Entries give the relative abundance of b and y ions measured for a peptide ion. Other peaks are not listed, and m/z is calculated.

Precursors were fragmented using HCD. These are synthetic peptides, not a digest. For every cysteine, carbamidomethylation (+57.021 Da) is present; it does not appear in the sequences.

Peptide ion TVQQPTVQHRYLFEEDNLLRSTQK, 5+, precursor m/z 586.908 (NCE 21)
201.123|100 (b2)
825.431|50 (y20+++)
726.391|13 (b12++)
329.182|11 (b3)
759.398|8 (y18+++)
457.241|5 (b4)
480.285|5 (y8++)
602.320|5 (y10++)
666.841|5 (y11++)
740.376|3 (y12++)

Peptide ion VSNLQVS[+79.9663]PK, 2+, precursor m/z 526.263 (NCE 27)
952.450|100 (y8)
865.418|91 (y7)
476.729|47 (y8++)
751.375|46 (y6)
187.108|45 (b2)
411.164|44 (y3)
510.232|28 (y4)
301.151|26 (b3)
638.291|26 (y5)
244.166|17 (y2)
414.235|14 (b4)
433.213|13 (y7++)
147.113|12 (y1)
542.293|12 (b5)
641.362|5 (b6)
376.191|4 (y6++)

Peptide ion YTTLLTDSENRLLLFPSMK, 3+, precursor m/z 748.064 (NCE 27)
825.930|100 (y14++)
882.472|100 (y15++)
989.538|100 (y17++)
939.504|47 (b16++)
939.014|42 (y16++)
462.238|34 (y4)
775.406|28 (y13++)
265.118|22 (b2)
717.892|22 (y12++)
1040.061|20 (y18++)
609.307|13 (y5)
948.559|9 (y8)
147.113|8 (y1)
366.166|8 (b3)
722.391|8 (y6)
609.855|6 (y10++)
278.153|5 (y2)
479.250|5 (b4)
139.580|2 (y2++)

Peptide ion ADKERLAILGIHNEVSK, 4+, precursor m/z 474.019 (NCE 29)
569.669|100 (y15+++)
608.011|92 (y16+++)
520.955|75 (b14+++)
526.970|58 (y14+++)
357.182|50 (y6++)
576.299|50 (y5)
498.777|42 (y9++)
147.113|33 (y1)
187.071|25 (b2)
234.145|25 (y2)
439.926|25 (b12+++)
442.235|25 (y8++)
449.261|25 (b8++)
477.940|25 (b13+++)
534.314|25 (b10++)
713.358|25 (y6)
392.719|17 (b7++)
462.256|17 (y4)
553.977|17 (b15+++)
555.319|17 (y10++)
590.856|17 (b11++)
780.928|17 (b14++)
333.213|8 (y3)
483.956|8 (y13+++)
582.988|8 (b16+++)
883.463|8 (y8)
1067.621|8 (b10)

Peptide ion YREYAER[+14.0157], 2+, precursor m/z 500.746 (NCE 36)
189.135|100 (y1)
681.320|97 (y5)
812.357|54 (b6)
552.278|51 (y4)
683.315|33 (b5)
389.214|21 (y3)
419.214|19 (y6++)
320.172|18 (b2)
612.278|13 (b4)
449.214|12 (b3)
318.177|7 (y2)

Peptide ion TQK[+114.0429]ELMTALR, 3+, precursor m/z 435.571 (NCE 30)
460.288|100 (y4)
591.328|41 (y5)
359.240|31 (y3)
230.114|16 (b2)
175.119|15 (y1)
288.203|12 (y2)
704.412|10 (y6)
714.378|9 (b5)
601.294|6 (b4)
472.251|5 (b3)
538.300|4 (y8++)
230.648|3 (y4++)
833.455|3 (y7)
301.151|2 (b4++)
296.168|1 (y5++)
845.419|1 (b6)

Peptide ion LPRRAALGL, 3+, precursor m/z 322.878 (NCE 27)
418.267|100 (b8++)
333.214|21 (b6++)
132.102|15 (y1)
389.756|13 (b7++)
189.123|7 (y2)
427.272|5 (y8++)
262.177|4 (b4++)
297.695|4 (b5++)
367.245|4 (b3)
665.421|2 (b6)

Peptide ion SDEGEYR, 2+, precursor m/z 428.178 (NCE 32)
524.246|100 (y4)
653.289|100 (y5)
338.182|76 (y2)
203.066|51 (b2)
175.119|37 (y1)
768.316|24 (y6)
467.225|11 (y3)